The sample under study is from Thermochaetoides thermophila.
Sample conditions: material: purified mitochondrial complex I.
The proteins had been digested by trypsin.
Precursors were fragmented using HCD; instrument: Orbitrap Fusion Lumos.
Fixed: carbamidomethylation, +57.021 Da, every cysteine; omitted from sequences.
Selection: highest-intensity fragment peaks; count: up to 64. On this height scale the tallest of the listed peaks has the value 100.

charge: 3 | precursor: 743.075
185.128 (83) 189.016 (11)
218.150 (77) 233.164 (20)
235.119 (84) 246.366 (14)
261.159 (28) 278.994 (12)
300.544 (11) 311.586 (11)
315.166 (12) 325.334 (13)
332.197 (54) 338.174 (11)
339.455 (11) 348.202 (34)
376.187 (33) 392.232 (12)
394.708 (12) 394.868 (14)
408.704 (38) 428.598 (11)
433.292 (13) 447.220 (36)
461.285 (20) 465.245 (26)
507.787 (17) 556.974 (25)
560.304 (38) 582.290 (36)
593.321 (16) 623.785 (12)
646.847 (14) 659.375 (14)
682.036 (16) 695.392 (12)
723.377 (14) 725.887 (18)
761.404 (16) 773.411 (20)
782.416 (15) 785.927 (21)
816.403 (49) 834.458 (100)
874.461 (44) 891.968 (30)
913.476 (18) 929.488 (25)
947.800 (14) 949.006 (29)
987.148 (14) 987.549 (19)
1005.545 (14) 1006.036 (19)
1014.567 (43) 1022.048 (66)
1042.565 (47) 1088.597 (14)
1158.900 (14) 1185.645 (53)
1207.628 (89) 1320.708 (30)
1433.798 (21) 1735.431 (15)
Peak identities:
834.458  b15 2+
235.119  PH internal
185.128  b2
218.150  y2
1022.048  y18 2+
332.197  b3
1185.645  y11
816.403  b7
1042.565  b9
874.461  y8
1014.567  a9
408.704  b7 2+
560.304  y5
447.220  y4
582.290  b5
348.202  PHL internal
891.968  y16 2+
261.159  IF internal
465.245  b8 2+
929.488  b8
233.164  IF-CO internal
461.285  PHLL internal
773.411  y7
987.549  y9
593.321  y11 2+
1005.545  b18 2+
1088.597  y10
659.375  y6
315.166  y3-H2O
Peptide: AIFLDPHLLPTLTNVLNDAK + a sodium ion in place of a proton (+21.982 Da) (site open)
Assignment confidence: 90%
Lower-ranked matches: none found
Protein: AMP-dependent synthetase/ligase domain-containing protein (CTHT_0030170, G0S3P9)
Taxon: Chaetomium thermophilum
Observed mass: 2226.203 Da